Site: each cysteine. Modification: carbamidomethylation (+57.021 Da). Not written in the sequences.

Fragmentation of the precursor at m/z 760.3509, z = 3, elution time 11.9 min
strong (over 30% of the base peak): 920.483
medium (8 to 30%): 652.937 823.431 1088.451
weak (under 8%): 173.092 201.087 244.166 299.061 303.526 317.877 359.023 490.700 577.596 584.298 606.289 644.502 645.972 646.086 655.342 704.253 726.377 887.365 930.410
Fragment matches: 920.48 = y10 | 823.43 = y9 | 887.37 = b9 | 726.38 = y8 | 655.34 = y7 | 584.30 = y6 | 173.09 = a2 | 244.17 = y2 | 201.09 = b2
Interpretation: AEGEDKDAAGASDAAPPAAGPDAPK
Match probability: 0.90
Calculated mass: 2278.0349 Da | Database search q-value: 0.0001 | Order not shown by the fragments: A1-E2, G3-A9, G10-A15, G20-A23, P24-K25

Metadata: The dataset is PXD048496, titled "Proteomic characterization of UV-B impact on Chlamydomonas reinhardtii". Material from Chlamydomonas reinhardtii was analysed. Experimental condition: material: cells, membrane-enriched pellet; treatment: control (UV-B blocked); time: 16 h; medium: High Salt Medium. Enzymatic digestion was performed using trypsin. Acquired on Q Exactive HF.